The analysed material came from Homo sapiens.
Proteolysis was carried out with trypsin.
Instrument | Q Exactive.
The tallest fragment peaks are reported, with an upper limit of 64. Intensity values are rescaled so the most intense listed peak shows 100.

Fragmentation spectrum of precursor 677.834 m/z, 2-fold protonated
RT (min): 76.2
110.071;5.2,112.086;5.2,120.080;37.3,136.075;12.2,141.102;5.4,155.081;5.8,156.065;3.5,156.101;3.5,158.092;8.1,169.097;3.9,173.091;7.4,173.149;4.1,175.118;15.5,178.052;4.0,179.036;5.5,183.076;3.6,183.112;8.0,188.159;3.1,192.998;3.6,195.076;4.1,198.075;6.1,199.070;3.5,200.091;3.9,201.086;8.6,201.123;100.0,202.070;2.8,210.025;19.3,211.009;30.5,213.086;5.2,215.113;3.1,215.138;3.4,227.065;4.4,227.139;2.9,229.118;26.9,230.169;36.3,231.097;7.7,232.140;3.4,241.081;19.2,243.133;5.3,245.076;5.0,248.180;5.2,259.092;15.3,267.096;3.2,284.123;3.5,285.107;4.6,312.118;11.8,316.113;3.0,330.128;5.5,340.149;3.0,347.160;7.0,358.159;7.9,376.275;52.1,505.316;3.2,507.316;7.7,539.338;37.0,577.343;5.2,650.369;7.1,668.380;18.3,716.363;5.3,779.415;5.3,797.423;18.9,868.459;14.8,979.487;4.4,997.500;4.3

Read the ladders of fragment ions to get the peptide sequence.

In neutral form, the 2+ precursor at m/z 677.834 has a mass of 1353.653 Da.

In the y series, reading runs from the C-terminus and begins at water plus a proton (19.018):
y1 376.275: +357.257 = K(+229.16)
y2 539.338: +163.063 = Y
y3 668.380: +129.042 = E
y4 797.423: +129.043 = E
y5 868.459: +71.036 = A
y6 997.500: +129.041 = E
From the last y ion to the intact peptide (MH+): 357.16 = a gap of unknown composition

b ions: N-terminus first, starting mass one proton (1.007):
b2 229.118: +228.111 = a gap (could be D + L/I, or E + V, or M + P, in either order)
b3 358.159: +129.041 = E

Putting the steps together: [gap 228.111]EEAEEYK[TMT6plex]. This is not a full sequence.

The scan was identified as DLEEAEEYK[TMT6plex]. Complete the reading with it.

Gap 228.111 -> DL (228.111)
Whole peptide: calculated 1353.650 Da, measured 1353.653.

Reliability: 0.99
Explained peaks: {"136.075": "imm(Y)", "173.091": "int. EA-28", "183.076": "int. EA-18", "201.086": "int. EA", "201.123": "a2", "215.138": "int. LE-28", "229.118": "b2", "230.169": "cleaved tag", "231.097": "int. EE-28", "241.081": "int. EE-18", "243.133": "int. LE", "259.092": "int. EE", "312.118": "int. EEA-18", "330.128": "int. EEA", "340.149": "b3-18", "358.159": "b3", "376.275": "y1", "539.338": "y2", "650.369": "y3-18", "668.380": "y3", "779.415": "y4-18", "797.423": "y4", "868.459": "y5", "979.487": "y6-18", "997.500": "y6"}